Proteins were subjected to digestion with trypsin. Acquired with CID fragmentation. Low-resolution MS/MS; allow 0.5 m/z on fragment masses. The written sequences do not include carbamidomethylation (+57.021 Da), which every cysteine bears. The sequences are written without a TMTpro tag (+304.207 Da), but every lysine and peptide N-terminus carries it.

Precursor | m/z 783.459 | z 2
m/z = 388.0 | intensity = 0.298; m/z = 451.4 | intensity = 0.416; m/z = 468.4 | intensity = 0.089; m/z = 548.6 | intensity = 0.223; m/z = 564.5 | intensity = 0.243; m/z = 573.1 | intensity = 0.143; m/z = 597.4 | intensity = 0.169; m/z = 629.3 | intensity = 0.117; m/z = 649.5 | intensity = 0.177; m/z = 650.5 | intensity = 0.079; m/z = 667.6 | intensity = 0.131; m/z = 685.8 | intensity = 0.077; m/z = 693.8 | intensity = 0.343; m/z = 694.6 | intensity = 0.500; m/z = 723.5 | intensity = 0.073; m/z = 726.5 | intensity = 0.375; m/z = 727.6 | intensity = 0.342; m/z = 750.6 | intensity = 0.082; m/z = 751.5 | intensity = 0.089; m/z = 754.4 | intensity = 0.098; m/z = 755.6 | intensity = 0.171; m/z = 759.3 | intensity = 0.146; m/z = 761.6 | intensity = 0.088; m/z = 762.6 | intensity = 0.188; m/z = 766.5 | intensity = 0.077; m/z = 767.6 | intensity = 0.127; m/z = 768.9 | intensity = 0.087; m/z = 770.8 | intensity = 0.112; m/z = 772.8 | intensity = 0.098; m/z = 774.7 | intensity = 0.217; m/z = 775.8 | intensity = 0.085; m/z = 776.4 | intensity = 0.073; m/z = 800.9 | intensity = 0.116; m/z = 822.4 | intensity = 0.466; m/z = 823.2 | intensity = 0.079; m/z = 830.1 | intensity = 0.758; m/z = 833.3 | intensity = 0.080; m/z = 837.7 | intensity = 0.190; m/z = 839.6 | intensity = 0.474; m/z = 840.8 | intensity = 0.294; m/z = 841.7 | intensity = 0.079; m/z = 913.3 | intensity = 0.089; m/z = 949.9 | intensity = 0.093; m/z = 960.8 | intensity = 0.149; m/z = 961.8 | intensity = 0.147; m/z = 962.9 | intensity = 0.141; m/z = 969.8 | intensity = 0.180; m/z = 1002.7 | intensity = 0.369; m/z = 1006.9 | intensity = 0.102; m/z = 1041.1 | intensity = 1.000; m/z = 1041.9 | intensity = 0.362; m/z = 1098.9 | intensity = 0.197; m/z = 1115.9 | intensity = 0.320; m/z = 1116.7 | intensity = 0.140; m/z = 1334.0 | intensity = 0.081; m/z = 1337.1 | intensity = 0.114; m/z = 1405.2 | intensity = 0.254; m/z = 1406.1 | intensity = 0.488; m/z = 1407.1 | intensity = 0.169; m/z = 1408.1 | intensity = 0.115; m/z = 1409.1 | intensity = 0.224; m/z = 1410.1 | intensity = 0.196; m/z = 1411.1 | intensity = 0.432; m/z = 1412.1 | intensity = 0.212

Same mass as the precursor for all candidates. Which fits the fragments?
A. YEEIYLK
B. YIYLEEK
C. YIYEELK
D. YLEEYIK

A, sequence YEEIYLK.

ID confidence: 99%
Peak assignments:
* 451.4 = y1
* 468.4 = b1
* 564.5 = y2
* 597.4 = b2
* 726.5 = b3
* 727.6 = y3
* 774.7 = precursor-H2O++
* 839.6 = b4
* 969.8 = y5
* 1002.7 = b5
* 1098.9 = y6
* 1115.9 = b6
* 1116.7 = b6 M+1